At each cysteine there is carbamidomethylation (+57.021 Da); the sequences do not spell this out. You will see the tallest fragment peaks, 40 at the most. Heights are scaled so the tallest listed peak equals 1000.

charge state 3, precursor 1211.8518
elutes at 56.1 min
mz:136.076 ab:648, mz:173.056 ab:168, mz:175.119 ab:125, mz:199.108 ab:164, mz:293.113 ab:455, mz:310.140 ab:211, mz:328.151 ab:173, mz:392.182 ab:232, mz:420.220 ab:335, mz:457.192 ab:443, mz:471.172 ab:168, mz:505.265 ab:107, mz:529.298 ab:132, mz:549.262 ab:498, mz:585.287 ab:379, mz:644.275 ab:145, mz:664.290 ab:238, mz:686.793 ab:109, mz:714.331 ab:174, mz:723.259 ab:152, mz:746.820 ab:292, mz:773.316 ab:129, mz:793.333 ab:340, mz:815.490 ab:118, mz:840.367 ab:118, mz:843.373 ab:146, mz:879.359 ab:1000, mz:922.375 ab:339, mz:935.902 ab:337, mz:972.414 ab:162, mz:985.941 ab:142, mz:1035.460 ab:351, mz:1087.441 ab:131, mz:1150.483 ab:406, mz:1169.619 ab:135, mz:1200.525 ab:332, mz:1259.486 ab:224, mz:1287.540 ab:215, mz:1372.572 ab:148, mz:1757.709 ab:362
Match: [Carbamyl]-EPTEEKEEEDIYEVLPDEEHDLEEDESGTR (confidence 0.99)
Elemental formula: C150H225N37O68
Calculated monoisotopic mass: 3632.5286 Da
Intensity explained: 84%
Protein match: Src kinase-associated phosphoprotein 1 (SKAP1, Q86WV1)
Position in protein: 260-289
Species: Homo sapiens
Observed mass: 3632.534 Da
Matched peaks: 136.076 -> imm. Y, 173.056 -> b1, 175.119 -> y1, 199.108 -> internal PT, 293.113 -> internal YE, 310.140 -> internal PTE-H2O, 328.151 -> internal PTE, 392.182 -> internal DIY, 420.220 -> y4, 457.192 -> internal PTEE, 471.172 -> internal PDEE, 505.265 -> internal IYEV, 549.262 -> y5, 585.287 -> internal PTEEK, 644.275 -> y11 2+, 664.290 -> y6, 686.793 -> b11 2+, 714.331 -> internal PTEEKE, 723.259 -> internal PDEEHD, 773.316 -> y13 2+, 793.333 -> y7, 879.359 -> y15 2+, 922.375 -> y8, 935.902 -> y16 2+, 1035.460 -> y9, 1150.483 -> y10, 1259.486 -> b10, 1287.540 -> y11, 1372.572 -> b11, 1757.709 -> y15

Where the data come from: The sample originates from Homo sapiens. Conditions of this sample: clinical group: histologically normal; time: adult; material: CD4+ T cells; extract: basic reversed-phase peptide fractionation; method: basic reversed-phase fractionation, LTQ Orbitrap Velos; fraction: 02. For digestion, trypsin was used. Fragmentation: HCD.